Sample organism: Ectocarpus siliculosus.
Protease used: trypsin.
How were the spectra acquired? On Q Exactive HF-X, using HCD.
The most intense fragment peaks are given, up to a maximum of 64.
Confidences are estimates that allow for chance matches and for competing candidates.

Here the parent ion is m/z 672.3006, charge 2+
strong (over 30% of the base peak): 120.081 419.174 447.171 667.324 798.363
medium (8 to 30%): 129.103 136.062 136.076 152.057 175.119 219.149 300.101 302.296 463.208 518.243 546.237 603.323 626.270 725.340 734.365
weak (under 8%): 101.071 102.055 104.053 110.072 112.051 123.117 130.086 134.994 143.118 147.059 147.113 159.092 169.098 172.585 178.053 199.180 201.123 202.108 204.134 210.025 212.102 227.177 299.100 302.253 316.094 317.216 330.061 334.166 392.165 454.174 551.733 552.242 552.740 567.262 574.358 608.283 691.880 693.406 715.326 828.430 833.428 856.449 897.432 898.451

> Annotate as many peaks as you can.
175.12 y1 +R, 667.32 y5, 334.17 y5^2, 798.36 y6 +M, 897.43 y7 +V, 300.10 b3 +[-17.0265]-QGM, 447.17 b4 +F, 546.24 b5 +V, 603.32 y5-CH4SO, 734.37 y6-CH4SO, 419.17 a4, 518.24 a5, 392.17 internal PFM[+15.9949], 101.07 imm Q, 104.05 imm M, 120.08 imm F

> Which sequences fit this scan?
[-17.0265]-QGMFVMPFM[+15.9949]TR
Match probability: 95%

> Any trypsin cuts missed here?
No, none.

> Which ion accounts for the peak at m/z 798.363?
m/z 798.363 = y6; the last 6 residues (MPFMTR), charge 1+.

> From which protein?
Photosystem II CP47 reaction center protein (psbB, D1J718), residues 58 to 68.